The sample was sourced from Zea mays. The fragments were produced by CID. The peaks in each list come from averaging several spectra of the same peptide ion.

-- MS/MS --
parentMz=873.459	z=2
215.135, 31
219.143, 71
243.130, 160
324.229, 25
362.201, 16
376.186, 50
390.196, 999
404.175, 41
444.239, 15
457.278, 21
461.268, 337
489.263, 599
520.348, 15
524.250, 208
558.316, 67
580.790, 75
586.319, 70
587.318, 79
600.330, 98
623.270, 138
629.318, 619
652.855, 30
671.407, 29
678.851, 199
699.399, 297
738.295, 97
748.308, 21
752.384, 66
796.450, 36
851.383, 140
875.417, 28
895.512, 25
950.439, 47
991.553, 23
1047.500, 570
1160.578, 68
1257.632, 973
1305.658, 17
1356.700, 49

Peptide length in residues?
15 residues in total.

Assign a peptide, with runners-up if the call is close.
LEFVPLPVLDGFEDR [0.99]

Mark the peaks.
b3	390.196
y11	1257.632
y11^2	629.318
b4	489.263
y9	1047.500
a4	461.268
b6	699.399
y9^2	524.250
y12^2	678.851
b2	243.130
y7	851.383
y5	623.270
y6	738.295
y10^2	580.790
b5	586.319
y10	1160.578
a5	558.316
y13^2	752.384
int(EFV)	376.186
y12	1356.700
y8	950.439
b7	796.450
a2	215.135
a6	671.407
b8	895.512
int(FVPL)	457.278
a3	362.201
int(PLPVL)	520.348